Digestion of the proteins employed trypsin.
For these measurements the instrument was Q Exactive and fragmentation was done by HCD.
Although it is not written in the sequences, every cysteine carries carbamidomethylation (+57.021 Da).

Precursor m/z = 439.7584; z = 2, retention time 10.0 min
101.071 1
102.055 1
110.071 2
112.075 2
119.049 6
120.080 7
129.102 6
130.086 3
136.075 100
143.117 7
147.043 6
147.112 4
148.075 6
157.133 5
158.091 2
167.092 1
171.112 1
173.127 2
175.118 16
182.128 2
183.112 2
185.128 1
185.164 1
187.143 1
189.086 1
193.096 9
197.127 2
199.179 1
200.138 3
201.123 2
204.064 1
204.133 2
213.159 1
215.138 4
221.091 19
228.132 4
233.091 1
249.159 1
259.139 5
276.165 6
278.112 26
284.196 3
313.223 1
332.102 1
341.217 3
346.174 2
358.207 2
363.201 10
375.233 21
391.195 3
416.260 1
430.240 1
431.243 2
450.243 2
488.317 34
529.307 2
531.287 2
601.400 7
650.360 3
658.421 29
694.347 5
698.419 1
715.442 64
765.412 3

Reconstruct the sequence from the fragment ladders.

The precursor sits at m/z 439.7584 with charge 2+, so the neutral mass is 877.502 Da.

y ladder, read from the C-terminal end, beginning with water plus a proton (19.018):
y1 175.118: +156.100 = R
y2 276.165: +101.047 = T
y3 375.233: +99.068 = V
y4 488.317: +113.084 = L/I
y5 601.400: +113.083 = L/I
y6 658.421: +57.021 = G
y7 715.442: +57.021 = G
Subtracting the last y ion from MH+: 163.07 = Y

The b ladder begins at 1.007 (a proton) and is read from the N-terminus:
b2 221.091: +220.084 = possibly G + Y (order not shown)
b3 278.112: +57.021 = G
b4 391.195: +113.083 = L/I

matched_peptide = YGGLIVTR; calculated_mass = 877.502 Da. Caveat: nothing in these steps tells L from I.

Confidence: 99%
Annotated peaks: [(136.08, "imm Y"), (715.44, "y7"), (488.32, "y4"), (658.42, "y6"), (278.11, "b3"), (375.23, "y3"), (221.09, "b2"), (175.12, "y1"), (363.20, "a4"), (193.10, "a2"), (601.40, "y5"), (143.12, "GL-CO internal"), (276.17, "y2"), (259.14, "y2-NH3"), (228.13, "GGL internal"), (341.22, "GGLI internal"), (391.20, "b4"), (284.20, "GLI internal"), (173.13, "VT-CO internal"), (158.09, "y1-NH3"), (431.24, "parent-NH3++"), (183.11, "VT-H2O internal"), (358.21, "y3-NH3"), (201.12, "VT internal"), (185.16, "IV-CO internal"), (171.11, "GL internal"), (213.16, "IV internal"), (698.42, "y7-NH3")]